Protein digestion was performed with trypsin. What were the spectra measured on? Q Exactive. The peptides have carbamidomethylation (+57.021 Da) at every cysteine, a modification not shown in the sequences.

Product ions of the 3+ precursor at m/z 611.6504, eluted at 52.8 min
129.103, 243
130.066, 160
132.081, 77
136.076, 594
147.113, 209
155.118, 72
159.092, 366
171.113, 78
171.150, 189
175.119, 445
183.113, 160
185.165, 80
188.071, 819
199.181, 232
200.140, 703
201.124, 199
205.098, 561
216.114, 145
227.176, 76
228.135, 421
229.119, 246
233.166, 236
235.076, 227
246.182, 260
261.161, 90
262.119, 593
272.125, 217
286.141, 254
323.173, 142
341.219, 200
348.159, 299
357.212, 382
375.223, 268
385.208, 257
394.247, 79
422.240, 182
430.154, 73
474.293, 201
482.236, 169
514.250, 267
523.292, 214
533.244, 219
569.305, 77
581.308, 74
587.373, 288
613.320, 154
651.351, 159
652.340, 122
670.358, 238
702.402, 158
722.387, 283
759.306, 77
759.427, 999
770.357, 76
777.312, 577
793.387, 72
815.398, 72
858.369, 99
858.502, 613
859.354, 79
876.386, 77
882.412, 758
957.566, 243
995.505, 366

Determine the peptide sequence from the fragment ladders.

The precursor m/z of 611.6504 at charge 3+ translates to a neutral mass of 1831.929 Da.

y series (read from the C-terminus; start 19.018, water plus a proton):
y1 147.113: +128.095 = K
y2 246.182: +99.069 = V
y3 375.223: +129.041 = E
y4 474.293: +99.070 = V
y5 587.373: +113.080 = L/I
y6 702.402: +115.029 = D
y7 759.427: +57.025 = G
y8 858.502: +99.075 = V
y9 957.566: +99.064 = V
Beyond the last y ion, up to the whole peptide (MH+): 875.37 = a gap of unknown composition

b series, reading in from the N-terminus, initial value a proton (1.007):
b2 235.076: +234.069 = possibly M(+15.99) + S
b3 348.159: +113.083 = L/I
b5 533.244: +185.085 = possibly A + N, or G + Q
b7 777.312: +244.068 = possibly D + E
b8 876.386: +99.074 = V

Putting the steps together: [234.069 Da]L[185.085 Da][244.068 Da]VVVGDLVEVK. This is not a full sequence. Each L may be isoleucine.

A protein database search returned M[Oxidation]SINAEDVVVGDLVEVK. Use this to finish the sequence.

The gap of 234.069 is M[Oxidation]S, calculated 234.067.
The gap of 185.085 is NA, calculated 185.080.
The gap of 244.068 is ED, calculated 244.070.
Whole peptide: calculated 1831.924 Da, measured 1831.929.

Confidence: 0.99
Fragment ions: y1 = 147.113 | y2 = 246.182 | y3 = 375.223 | y4 = 474.293 | y5 = 587.373 | y6 = 702.402 | y7 = 759.427 | y8 = 858.502 | y9 = 957.566 | b2 = 235.076 | b3 = 348.159 | b5 = 533.244 | b7 = 777.312 | b8 = 876.386 | y1-H2O = 129.103 | y3-H2O = 357.212 | b7-H2O = 759.306 | b8-H2O = 858.369 | b8-NH3 = 859.354 | int VGD = 272.125 | int GDL = 286.141 | int VGDL = 385.208